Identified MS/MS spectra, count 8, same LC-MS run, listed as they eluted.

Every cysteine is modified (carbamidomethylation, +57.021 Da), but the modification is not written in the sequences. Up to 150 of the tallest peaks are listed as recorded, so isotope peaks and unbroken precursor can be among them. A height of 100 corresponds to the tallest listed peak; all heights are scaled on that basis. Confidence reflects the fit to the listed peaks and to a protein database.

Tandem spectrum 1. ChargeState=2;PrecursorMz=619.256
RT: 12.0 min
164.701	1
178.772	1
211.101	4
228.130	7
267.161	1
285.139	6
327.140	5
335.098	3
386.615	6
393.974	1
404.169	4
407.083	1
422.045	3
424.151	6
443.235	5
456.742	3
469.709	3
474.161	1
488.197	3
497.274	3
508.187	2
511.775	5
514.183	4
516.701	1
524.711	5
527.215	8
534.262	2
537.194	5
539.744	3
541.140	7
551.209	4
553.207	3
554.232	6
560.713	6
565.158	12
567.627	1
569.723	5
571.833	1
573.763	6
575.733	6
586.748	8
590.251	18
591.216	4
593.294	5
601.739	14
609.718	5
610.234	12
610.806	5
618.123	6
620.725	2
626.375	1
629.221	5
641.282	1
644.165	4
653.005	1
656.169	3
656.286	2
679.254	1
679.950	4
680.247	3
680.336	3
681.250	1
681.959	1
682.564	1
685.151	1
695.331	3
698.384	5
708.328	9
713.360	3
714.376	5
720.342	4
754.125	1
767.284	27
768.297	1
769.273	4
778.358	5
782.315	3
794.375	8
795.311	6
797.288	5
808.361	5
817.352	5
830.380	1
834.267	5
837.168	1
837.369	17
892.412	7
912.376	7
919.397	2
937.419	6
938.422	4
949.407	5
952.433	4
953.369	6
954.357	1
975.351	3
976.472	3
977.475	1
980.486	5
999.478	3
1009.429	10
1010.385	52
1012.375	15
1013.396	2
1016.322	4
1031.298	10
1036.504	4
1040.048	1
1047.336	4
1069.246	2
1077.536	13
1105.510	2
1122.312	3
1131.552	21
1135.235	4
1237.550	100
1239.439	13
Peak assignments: y4 (551.209), y5 (680.247), y6 (767.284), y7 (953.369), y8 (1010.385), y9^2 (569.723), b2 (228.130), y9-H2O^2 (560.713), y5 isotope (681.250)
Candidates:
1) VQGWSEDECK (confidence 0.99)
Modifications: only the fixed ones
Formula: C51H76N14O20S
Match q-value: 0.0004
Residues whose order the peaks leave open: D7-K10

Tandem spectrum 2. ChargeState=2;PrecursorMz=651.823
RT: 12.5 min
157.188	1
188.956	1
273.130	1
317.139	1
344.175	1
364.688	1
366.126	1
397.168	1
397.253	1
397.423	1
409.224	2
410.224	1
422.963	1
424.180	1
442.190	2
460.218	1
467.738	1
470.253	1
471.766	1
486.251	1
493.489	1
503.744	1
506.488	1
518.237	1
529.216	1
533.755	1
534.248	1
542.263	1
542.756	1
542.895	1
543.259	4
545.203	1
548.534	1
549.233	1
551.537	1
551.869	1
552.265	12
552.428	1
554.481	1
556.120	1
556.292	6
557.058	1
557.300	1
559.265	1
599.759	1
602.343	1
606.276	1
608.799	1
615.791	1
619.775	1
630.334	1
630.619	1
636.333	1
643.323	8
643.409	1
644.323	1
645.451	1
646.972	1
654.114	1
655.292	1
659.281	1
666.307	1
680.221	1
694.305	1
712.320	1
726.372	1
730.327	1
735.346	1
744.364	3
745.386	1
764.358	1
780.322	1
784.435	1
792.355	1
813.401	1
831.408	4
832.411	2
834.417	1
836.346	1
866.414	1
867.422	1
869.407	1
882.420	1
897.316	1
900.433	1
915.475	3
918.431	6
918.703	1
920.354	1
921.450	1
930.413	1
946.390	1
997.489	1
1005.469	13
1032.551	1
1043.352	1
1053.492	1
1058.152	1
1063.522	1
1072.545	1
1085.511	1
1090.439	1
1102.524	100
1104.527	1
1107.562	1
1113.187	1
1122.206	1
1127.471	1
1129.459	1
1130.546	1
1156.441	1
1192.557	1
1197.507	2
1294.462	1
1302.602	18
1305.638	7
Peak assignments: y3 (409.224), y4 (556.292), y5 (643.323), y6 (744.364), y7 (831.408), y8 (918.431), y9 (1005.469), y10 (1102.524), b6 (559.265), y6-H2O (726.372), y7-H2O (813.401), y8-H2O (900.433), y10-H2O^2 (542.756), y10-NH3^2 (543.259), y3 isotope (410.224), y4 isotope (557.300), y5 isotope (644.323), y7 isotope (832.411)
Candidates:
1) SIPSSSTSFPHR (confidence 0.99)
Modifications: none
Formula: C56H87N17O19
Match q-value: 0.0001
Residues whose order the peaks leave open: S1-I2, P10-R12

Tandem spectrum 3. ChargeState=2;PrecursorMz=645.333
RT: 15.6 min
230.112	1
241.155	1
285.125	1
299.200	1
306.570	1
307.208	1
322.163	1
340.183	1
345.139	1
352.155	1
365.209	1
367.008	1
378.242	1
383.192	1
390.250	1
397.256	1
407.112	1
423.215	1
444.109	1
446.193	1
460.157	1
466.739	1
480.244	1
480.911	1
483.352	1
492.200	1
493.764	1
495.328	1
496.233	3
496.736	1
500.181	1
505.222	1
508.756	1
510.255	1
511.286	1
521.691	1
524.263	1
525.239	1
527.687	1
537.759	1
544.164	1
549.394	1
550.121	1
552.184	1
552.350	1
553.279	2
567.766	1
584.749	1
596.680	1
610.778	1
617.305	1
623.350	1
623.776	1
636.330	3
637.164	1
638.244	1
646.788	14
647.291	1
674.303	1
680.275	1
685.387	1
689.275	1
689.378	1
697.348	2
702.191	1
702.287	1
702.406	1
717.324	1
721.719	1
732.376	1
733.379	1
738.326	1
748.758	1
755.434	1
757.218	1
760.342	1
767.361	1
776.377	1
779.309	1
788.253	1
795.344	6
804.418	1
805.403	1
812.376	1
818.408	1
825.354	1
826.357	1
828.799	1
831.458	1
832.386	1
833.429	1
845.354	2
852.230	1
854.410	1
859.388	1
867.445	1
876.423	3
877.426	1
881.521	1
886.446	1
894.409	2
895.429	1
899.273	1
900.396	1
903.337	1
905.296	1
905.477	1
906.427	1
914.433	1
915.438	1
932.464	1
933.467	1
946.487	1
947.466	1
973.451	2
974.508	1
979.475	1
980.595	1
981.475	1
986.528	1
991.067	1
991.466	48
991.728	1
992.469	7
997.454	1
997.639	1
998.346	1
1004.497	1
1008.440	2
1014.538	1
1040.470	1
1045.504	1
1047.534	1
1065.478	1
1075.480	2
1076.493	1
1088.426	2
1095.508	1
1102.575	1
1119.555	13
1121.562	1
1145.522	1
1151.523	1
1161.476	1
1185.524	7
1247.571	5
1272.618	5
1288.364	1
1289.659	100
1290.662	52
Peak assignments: y3 (423.215), y6 (738.326), y7 (795.344), y8 (894.409), y9 (991.466), y9^2 (496.233), y10 (1119.555), b3 (299.200), b5 (495.328), b6 (552.350), b9 (867.445), y9-H2O (973.451), b4-H2O (378.242), prec-H2O^2 (636.330), prec (1289.659), y9^2 isotope (496.736), y9 isotope (992.469), prec isotope (1290.662)
Candidates:
1) GLKPVGEADFEK (confidence 0.90)
Modifications: none
Formula: C58H92N14O19
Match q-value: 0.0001
Residues whose order the peaks leave open: G1-L2, E7-D9, F10-K12

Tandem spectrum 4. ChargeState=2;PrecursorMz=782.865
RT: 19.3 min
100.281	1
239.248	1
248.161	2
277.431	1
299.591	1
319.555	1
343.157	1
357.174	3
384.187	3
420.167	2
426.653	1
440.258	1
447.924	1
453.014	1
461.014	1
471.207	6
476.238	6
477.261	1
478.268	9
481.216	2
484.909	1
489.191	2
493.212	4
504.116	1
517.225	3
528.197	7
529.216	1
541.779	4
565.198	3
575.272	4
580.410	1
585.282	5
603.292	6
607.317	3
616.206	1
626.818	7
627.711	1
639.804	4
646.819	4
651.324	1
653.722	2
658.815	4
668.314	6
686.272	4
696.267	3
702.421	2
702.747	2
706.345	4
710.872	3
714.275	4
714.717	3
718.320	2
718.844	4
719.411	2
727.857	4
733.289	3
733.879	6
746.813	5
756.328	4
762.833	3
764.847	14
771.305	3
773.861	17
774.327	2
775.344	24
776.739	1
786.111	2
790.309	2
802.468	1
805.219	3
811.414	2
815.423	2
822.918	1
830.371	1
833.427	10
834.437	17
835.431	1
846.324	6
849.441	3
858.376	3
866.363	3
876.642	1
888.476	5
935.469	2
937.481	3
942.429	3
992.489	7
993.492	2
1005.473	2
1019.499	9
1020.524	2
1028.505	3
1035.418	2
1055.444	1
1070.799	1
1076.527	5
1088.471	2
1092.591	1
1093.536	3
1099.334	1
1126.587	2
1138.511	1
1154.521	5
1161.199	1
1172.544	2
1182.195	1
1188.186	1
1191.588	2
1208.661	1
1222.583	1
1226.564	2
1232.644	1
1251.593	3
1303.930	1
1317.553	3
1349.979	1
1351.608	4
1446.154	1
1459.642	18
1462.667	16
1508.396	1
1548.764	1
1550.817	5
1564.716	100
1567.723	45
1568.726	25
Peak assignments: y2 (248.161), y4 (477.261), y8 (833.427), y9 (1019.499), y10 (1076.527), b5 (489.191), b9 (846.324), b11 (1088.471), b13 (1317.553), y8-H2O (815.423), y11-H2O (1172.544), y13-H2O^2 (658.815), b6-H2O (528.197), b7-H2O (714.275), b8-H2O (771.305), prec-H2O^2 (773.861), prec (1564.716)
Candidates:
1) ETGSNGWGGLETQTK (confidence 0.90)
Modifications: none
Formula: C65H101N19O26
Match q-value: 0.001
Residues whose order the peaks leave open: E1-N5, L10-E11, T12-Q13, T14-K15

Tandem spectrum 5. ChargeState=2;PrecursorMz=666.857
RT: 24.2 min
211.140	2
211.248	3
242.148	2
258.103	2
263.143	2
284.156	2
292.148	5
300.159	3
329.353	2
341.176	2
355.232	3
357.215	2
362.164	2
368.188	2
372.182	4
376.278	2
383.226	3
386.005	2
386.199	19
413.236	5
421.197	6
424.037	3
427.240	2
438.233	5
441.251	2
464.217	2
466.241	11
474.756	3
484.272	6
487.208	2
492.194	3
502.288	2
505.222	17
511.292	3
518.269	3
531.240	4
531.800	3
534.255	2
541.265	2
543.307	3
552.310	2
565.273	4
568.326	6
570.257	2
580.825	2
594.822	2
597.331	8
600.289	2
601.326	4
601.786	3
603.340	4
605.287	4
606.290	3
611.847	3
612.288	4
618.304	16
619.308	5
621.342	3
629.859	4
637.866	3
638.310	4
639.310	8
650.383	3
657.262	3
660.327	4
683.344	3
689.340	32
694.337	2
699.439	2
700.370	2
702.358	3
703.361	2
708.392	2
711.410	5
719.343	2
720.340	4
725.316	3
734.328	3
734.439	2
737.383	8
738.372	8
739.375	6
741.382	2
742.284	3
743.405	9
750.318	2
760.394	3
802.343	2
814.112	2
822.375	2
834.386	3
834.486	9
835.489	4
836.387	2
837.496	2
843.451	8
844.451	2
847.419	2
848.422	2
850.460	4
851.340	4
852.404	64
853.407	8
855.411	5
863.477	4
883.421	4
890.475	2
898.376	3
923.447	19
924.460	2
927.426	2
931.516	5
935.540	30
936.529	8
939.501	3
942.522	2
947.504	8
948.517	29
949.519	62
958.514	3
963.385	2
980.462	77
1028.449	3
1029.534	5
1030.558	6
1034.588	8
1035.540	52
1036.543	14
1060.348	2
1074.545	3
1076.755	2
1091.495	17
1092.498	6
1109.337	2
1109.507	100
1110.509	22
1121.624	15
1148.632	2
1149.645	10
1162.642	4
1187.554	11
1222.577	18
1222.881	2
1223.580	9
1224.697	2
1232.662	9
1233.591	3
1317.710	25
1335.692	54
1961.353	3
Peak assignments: y3 (438.233), y5 (638.310), y6 (737.383), y7 (850.460), y8 (947.504), b4 (386.199), y3-NH3 (421.197), y6-NH3 (720.340), b4-H2O (368.188)
Candidates:
1) ANISPLVAEQYK (confidence 0.90)
Modifications: none
Formula: C60H97N15O19
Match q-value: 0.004
Residues whose order the peaks leave open: A1-S4, A8-E9, Q10-K12

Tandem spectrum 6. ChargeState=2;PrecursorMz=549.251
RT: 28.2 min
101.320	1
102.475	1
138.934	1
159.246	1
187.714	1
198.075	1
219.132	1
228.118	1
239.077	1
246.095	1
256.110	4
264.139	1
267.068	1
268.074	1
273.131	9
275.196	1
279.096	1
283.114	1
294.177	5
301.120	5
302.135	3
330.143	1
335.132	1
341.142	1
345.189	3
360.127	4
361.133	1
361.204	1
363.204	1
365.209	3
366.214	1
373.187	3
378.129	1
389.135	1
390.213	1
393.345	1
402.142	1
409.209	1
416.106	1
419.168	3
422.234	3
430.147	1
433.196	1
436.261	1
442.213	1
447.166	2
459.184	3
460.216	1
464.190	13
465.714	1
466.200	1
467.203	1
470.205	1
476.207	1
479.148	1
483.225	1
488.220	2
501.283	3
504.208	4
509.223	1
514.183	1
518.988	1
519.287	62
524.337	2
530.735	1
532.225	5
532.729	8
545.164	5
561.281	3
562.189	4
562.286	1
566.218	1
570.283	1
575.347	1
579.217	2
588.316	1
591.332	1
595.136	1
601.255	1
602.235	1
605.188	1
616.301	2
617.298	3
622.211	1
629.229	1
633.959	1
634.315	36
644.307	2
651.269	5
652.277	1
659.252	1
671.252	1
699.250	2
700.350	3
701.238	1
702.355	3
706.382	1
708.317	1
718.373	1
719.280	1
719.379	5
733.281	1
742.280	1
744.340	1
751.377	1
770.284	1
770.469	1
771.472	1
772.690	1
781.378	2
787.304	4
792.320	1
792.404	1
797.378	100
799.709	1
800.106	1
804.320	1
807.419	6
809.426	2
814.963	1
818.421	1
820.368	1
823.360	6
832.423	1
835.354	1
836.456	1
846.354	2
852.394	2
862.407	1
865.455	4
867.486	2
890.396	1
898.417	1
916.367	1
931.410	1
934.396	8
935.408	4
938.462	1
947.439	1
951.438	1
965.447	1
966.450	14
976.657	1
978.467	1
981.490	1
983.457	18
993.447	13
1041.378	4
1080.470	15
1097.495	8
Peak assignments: y2 (294.177), y4 (422.234), y5 (519.287), y6 (634.315), y7 (797.378), y8 (983.457), b3 (464.190), b4 (579.217), b6 (733.281), b7 (804.320), y6-H2O (616.301), y6-NH3 (617.298), y8-H2O (965.447), y8-H2O^2 (483.225), b2-H2O (283.114), b3-NH3 (447.166), b4-NH3 (562.189), b7-NH3 (787.304), a2 (273.131), prec (1097.495), internal-YD (279.096), internal-DPGA (341.142), internal-PGAF (373.187)
Candidates:
1) NWYDPGAFK (confidence 0.99)
Modifications: none
Formula: C53H68N12O14
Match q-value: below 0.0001
Residues whose order the peaks leave open: F8-K9

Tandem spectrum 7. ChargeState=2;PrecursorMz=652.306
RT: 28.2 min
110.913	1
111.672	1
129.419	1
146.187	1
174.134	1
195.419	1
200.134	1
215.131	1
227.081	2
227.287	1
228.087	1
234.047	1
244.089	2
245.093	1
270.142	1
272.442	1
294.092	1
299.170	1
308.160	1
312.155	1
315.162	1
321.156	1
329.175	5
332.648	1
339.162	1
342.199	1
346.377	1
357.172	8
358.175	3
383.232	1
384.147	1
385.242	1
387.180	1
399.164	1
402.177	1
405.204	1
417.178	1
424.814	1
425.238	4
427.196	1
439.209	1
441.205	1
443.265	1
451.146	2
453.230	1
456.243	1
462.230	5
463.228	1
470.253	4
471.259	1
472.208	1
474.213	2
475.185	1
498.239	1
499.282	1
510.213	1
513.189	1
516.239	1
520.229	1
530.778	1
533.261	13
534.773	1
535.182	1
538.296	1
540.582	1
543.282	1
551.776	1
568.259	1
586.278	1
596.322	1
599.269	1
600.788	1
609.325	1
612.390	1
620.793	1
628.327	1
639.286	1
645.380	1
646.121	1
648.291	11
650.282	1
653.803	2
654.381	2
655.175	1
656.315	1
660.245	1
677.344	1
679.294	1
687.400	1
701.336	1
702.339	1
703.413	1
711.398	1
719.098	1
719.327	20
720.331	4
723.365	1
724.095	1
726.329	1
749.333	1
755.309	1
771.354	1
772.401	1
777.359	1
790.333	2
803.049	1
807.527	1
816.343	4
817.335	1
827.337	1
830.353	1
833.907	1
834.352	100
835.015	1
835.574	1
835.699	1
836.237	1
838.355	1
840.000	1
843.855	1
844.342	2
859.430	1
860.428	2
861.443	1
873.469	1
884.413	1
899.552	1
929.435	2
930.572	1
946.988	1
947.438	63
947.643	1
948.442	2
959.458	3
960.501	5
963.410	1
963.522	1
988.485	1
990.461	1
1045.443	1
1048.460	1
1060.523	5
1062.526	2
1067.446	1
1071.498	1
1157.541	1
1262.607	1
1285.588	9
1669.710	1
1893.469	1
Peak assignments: y3 (405.204), y4 (462.230), y5 (533.261), y6 (648.291), y7 (719.327), y8 (834.352), y9 (947.438), y9^2 (474.213), y10 (1060.523), b2 (244.089), b3 (357.172), b4 (470.253), b6 (656.315), b7 (771.354), y5-NH3 (516.239), y8-H2O (816.343), y8-NH3 (817.335), y9-H2O (929.435), y11-NH3 (1157.541), b3-H2O (339.162), b4-NH3 (453.230), b5-NH3 (568.259), b6-NH3 (639.286), a3 (329.175), a6 (628.327), internal-LID (342.199), internal-NLID (456.243), b2 isotope (245.093), b3 isotope (358.175), b4 isotope (471.259), y7 isotope (720.331), y9 isotope (948.442)
Candidates:
1) [Acetyl]-SNLIDADAGTER (confidence 0.99)
Modifications: acetylation on the N-terminus
Formula: C52H86N16O23
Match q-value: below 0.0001
Residues whose order the peaks leave open: S1-N2, T10-R12

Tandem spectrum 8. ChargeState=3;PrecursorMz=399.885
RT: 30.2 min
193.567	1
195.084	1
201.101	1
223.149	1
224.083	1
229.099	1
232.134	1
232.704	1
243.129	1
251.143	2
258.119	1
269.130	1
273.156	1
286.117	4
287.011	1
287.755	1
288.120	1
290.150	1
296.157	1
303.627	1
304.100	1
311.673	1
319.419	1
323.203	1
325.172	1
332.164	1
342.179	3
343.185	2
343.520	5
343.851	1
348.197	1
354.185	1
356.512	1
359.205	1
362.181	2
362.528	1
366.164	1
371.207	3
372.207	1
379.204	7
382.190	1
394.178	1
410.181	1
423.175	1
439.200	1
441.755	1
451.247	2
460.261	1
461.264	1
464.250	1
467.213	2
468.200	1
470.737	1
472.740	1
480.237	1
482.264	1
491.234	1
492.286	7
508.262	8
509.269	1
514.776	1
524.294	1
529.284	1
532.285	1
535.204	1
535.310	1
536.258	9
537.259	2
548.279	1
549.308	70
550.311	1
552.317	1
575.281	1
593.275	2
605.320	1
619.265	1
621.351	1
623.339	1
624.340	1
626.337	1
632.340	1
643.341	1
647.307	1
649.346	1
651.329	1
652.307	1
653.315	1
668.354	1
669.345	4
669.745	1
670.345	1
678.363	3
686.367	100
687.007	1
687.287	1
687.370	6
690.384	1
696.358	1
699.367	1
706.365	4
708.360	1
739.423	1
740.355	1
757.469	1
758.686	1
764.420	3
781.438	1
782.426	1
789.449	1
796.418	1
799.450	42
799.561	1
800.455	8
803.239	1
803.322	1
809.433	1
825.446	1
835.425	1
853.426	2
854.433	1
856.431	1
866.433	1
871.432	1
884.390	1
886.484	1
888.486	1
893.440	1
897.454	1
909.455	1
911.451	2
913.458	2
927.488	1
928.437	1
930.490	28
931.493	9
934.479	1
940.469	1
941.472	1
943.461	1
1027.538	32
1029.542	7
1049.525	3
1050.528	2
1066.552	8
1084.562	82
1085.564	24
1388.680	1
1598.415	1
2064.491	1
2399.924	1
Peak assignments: y2 (232.134), y3 (379.204), y4 (492.286), y5 (549.308), y6 (686.367), y7 (799.450), y8 (930.490), y9 (1027.538), y9^3 (343.185), y10 (1084.562), b6 (649.346), b6^2 (325.172), b7 (706.365), y3-NH3 (362.181), y5-NH3 (532.285), y6-NH3 (669.345), y7-NH3 (782.426), y8-NH3 (913.458), a6 (621.351), internal-HG (195.084), internal-PM (229.099), internal-GPM (286.117), internal-PML (342.179), internal-MLH (382.190), internal-PMLHG (536.258), internal-PMLHG isotope (537.259), y5 isotope (550.311), y6-NH3 isotope (670.345), y6 isotope (687.370), y7 isotope (800.455), y8 isotope (931.493), y10 isotope (1085.564)
Candidates:
1) IGPMLHGLFGR (confidence 0.99)
Modifications: none
Formula: C55H88N16O12S
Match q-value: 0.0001
Residues whose order the peaks leave open: G10-R11

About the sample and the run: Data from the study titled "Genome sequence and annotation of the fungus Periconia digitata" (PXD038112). The sample was obtained from Periconia digitata. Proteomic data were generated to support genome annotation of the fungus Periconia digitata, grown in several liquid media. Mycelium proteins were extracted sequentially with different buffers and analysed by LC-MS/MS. Sample conditions: strain: Y3 (CNCM I-4278); material: mycelium. Digestion: trypsin. Instrument: timsTOF Pro.